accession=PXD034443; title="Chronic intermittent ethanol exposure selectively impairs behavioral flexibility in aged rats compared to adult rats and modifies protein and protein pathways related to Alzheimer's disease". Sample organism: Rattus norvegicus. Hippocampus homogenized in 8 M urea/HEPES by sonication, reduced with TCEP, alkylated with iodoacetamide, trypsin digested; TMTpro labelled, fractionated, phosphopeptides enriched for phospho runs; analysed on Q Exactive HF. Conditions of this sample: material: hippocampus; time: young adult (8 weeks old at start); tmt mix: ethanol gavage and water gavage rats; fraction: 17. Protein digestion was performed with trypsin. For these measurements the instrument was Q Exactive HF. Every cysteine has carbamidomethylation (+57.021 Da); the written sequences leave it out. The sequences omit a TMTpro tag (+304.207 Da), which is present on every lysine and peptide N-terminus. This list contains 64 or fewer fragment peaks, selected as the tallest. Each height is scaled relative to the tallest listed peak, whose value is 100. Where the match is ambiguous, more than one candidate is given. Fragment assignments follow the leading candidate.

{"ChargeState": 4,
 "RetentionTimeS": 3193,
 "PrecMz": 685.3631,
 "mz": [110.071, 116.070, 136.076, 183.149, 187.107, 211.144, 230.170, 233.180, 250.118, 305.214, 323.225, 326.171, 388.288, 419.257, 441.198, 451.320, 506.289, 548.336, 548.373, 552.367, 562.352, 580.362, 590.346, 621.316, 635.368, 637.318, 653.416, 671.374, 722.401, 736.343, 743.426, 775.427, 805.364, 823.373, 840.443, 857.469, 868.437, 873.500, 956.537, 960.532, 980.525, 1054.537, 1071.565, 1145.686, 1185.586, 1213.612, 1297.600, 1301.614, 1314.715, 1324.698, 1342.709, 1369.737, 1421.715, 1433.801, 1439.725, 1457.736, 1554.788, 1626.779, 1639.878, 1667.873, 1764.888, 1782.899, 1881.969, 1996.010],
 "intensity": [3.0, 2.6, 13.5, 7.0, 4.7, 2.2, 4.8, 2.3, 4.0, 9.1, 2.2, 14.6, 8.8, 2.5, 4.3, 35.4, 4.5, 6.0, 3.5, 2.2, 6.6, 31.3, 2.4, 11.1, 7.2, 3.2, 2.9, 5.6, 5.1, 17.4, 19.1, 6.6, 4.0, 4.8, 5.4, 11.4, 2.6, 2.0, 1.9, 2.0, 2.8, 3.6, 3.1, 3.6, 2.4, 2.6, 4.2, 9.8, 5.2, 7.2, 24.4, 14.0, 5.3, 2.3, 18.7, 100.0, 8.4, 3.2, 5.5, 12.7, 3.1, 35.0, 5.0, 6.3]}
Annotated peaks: 451.320 [y1], 580.362 [y2], 743.426 [y3], 857.469 [y4], 956.537 [y5], 1071.565 [y6], 419.257 [b2], 506.289 [b3], 621.316 [b4], 736.343 [b5], 823.373 [b6], 1342.709 [b8], 1457.736 [b9], 1554.788 [b10], 1667.873 [b11], 1782.899 [b12], 1881.969 [b13], 1996.010 [b14], 562.352 [y2-H2O], 840.443 [y4-NH3], 1054.537 [y6-NH3], 805.364 [b6-H2O], 1324.698 [b8-H2O], 1439.725 [b9-H2O], 1764.888 [b12-H2O], 1314.715 [a8], 1639.878 [a11], 183.149 [int. PI-CO], 211.144 [int. PI], 326.171 [int. DPI], 441.198 [int. DPID], 548.336 [int. KD], 635.368 [int. SKD], 722.401 [int. DSSK], 136.076 [Imm-Y], 305.214 [whole tag]
Possible peptides:
* GGSDDSSKDPIDVNYEK (99%)
Modifications: only the fixed ones
Molecular formula: C99[13C]21H191N23[15N]6O42
Theoretical neutral mass: 2737.4228 Da
Precursor mass error: +0.2 ppm
Intensity explained: 80%
Cleavages seen: 14 of 16
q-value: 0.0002
Observed mass: 2737.423 Da
Residues whose order the peaks leave open: G1-G2, S7-K8